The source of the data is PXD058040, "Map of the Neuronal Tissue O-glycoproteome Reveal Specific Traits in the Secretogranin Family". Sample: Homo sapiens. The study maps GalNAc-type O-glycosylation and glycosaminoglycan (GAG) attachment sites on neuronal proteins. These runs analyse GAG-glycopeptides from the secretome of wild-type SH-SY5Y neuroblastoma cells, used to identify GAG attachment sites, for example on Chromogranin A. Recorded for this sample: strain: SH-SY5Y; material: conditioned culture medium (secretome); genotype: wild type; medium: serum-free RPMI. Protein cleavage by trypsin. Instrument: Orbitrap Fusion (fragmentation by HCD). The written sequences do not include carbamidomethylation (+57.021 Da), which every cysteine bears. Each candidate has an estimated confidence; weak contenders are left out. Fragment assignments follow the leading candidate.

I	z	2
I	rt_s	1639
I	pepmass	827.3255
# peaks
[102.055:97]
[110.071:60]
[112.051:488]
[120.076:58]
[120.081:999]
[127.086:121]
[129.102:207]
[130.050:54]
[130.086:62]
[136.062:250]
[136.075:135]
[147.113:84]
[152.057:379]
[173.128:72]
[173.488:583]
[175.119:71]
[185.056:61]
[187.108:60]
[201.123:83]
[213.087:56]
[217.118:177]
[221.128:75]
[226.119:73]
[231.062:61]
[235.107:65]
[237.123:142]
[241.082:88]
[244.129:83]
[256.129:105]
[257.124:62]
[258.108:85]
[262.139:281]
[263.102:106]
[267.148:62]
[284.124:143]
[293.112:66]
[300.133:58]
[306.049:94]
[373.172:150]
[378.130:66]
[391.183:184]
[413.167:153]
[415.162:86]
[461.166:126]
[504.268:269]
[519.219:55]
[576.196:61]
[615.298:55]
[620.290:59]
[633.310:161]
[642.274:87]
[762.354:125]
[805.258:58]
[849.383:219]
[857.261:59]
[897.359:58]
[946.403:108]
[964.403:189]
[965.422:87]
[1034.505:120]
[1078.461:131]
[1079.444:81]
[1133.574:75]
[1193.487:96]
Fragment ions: 147.11: y1 +K, 262.14: y2 +D, 391.18: y3 +E, 504.27: y4 +L, 633.31: y5 +E, 762.35: y6 +E, 849.38: y7 +S, 964.40: y8 +D, 1078.46: y9 +N, 1193.49: y10 +D, 461.17: b4, 576.20: b5 +D, 805.26: b7 +ND, 129.10: y1-H2O, 130.09: y1-NH3, 244.13: y2-H2O, 373.17: y3-H2O, 615.30: y5-H2O, 946.40: y8-H2O, 378.13: int FDD, 102.06: immonium E, 120.08: immonium F
ID: [Gln->pyro-Glu]-QSFDDNDSEELEDK 0.99
Modified residues: cyclisation to pyroglutamate on the N-terminus; Matched intensity: 44%; Backbone bonds with an ion: 10 of 13; Protein match: Eukaryotic translation initiation factor 5B (EIF5B, O60841); Residues: 106-119; Neutral mass: 1652.636 Da